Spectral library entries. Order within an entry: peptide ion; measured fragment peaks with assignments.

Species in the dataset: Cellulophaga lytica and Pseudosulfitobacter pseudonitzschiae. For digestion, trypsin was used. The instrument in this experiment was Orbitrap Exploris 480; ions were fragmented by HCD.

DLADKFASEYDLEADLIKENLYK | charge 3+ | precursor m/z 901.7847
129.102 <1000> (y1-18)
244.167 <807>
201.123 <775> (a2)
229.118 <728> (b2)
794.440 <650> (y6)
1203.607 <646>
1255.548 <613> (b11)
136.076 <606> (immonium Y)
1121.852 <573>
1081.559 <568>
1007.509 <479> (y17(2+))
907.520 <473> (y7)
120.081 <453> (immonium F)
1206.666 <450> (y10)
147.113 <442> (y1)
666.343 <424> (y5)
199.107 <408>
761.387 <404> (b7)
1253.151 <404>
1303.673 <351>
1081.043 <349> (y18(2+))
1135.630 <338> (y9)
171.114 <327>
1335.707 <321> (y11)
1116.186 <298>
826.089 <293>
310.178 <290> (y2)
971.990 <289> (y16(2+))
690.350 <282> (b6)
1020.607 <281> (y8)
181.098 <280>
1238.632 <270>
605.317 <264>
1207.686 <263>
1145.591 <258>
1304.156 <254>
896.125 <248> (precursor-17(3+))
851.872 <246>
628.281 <246> (b11(2+))
300.156 <246> (b3)
Posterior probability: 99%

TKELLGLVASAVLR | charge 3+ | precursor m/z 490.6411
616.378 <1000> (y6)
545.340 <739> (y5)
755.466 <455> (b7)
248.161 <434>
418.266 <335>
551.231 <287>
642.386 <262> (b6)
458.308 <235> (y4)
129.102 <231>
715.448 <217> (y7)
642.766 <216>
607.769 <195>
104.053 <191>
735.800 <189>
632.270 <181>
506.211 <172>
387.272 <169> (y3)
542.230 <169>
541.729 <149>
143.118 <138> (LG-28 internal)
147.113 <137>
607.251 <134>
569.241 <120>
628.768 <120>
230.150 <119> (b2)
493.716 <117>
485.215 <100>
678.286 <100>
159.077 <99> (AS internal)
604.337 <98>
664.295 <98>
854.529 <96> (b8)
171.113 <92> (LG internal)
527.730 <91>
175.119 <90> (y1)
487.183 <88>
745.351 <87>
598.369 <82> (y6-18)
598.764 <80>
361.245 <78>
Posterior probability: 99%